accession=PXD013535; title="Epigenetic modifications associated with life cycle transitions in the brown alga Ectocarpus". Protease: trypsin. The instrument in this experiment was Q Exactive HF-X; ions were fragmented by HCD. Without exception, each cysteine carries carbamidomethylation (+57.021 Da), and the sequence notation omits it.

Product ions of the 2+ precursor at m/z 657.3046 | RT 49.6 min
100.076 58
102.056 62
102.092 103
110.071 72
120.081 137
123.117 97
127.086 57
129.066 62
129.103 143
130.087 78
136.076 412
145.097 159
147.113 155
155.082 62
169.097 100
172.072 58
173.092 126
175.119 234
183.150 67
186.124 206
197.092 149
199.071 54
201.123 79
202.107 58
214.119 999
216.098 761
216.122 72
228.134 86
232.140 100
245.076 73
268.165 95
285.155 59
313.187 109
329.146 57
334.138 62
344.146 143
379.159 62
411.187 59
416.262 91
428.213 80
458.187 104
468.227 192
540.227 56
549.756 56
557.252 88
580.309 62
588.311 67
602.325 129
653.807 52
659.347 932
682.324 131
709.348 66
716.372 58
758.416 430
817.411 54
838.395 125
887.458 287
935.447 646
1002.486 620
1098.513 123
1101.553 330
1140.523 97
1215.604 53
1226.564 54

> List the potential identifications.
{"TNYPEEYLER": 0.99}

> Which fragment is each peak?
175.119 = y1; 580.309 = y4; 709.348 = y5; 838.395 = y6; 935.447 = y7; 468.227 = y7²⁺; 1098.513 = y8; 549.756 = y8²⁺; 216.098 = b2; 379.159 = b3; 411.187 = y6-NH3²⁺; 199.071 = b2-NH3; 102.056 = immonium E; 136.076 = immonium Y

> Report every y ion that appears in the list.
y1, y4, y5, y6, y7 and y8.